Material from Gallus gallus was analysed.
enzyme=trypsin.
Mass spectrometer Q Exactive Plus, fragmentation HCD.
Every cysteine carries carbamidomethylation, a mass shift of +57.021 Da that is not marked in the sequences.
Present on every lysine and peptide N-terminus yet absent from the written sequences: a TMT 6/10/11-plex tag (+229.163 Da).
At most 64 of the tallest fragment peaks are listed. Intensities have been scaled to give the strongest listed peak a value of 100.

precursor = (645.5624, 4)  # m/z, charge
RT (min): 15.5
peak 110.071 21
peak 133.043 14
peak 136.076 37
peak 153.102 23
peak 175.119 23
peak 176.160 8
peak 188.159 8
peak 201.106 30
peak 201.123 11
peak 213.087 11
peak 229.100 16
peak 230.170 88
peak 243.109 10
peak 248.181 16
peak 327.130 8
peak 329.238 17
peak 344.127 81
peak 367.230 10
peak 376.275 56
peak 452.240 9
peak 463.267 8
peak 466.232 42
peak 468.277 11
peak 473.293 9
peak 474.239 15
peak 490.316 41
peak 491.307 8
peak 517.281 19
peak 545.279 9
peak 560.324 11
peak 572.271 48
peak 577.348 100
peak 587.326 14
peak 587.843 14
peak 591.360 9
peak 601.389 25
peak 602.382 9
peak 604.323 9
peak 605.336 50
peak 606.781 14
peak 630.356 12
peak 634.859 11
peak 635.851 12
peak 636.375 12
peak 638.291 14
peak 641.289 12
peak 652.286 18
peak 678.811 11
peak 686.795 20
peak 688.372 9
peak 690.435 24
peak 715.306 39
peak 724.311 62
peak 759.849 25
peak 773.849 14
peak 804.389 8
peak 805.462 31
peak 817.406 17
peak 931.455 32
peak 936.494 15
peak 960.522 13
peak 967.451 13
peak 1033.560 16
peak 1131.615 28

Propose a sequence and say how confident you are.
HTHPDNPDCSGVPMDISNK
Posterior probability: 99%

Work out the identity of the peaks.
H immonium at 110.071; C(cam) immonium at 133.043; int. PM-CO at 201.106; int. IS at 201.123; int. PD at 213.087; int. PM at 229.100; whole tag at 230.170; int. PDN at 327.130; int. PMD at 344.127; b1 at 367.230; y1 at 376.275; b6^2 at 466.232; b2 at 468.277; y2-NH3 at 473.293; y2 at 490.316; y7^2 at 517.281; y3-NH3 at 560.324; b8^2 at 572.271; y3 at 577.348; b3-H2O at 587.326; b3 at 605.336; b9^2 at 652.286; b10-H2O^2 at 686.795; y4 at 690.435; b11-H2O^2 at 715.306; b11^2 at 724.311; b12^2 at 773.849; y5 at 805.462; b5 at 817.406; b6 at 931.455; y6 at 936.494; y7 at 1033.560

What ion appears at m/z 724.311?
m/z 724.311, ion b11^2, the first 11 residues (HTHPDNPDCSG), charge 2+.

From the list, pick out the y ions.
y1, y2, y3, y4, y5, y6 and y7.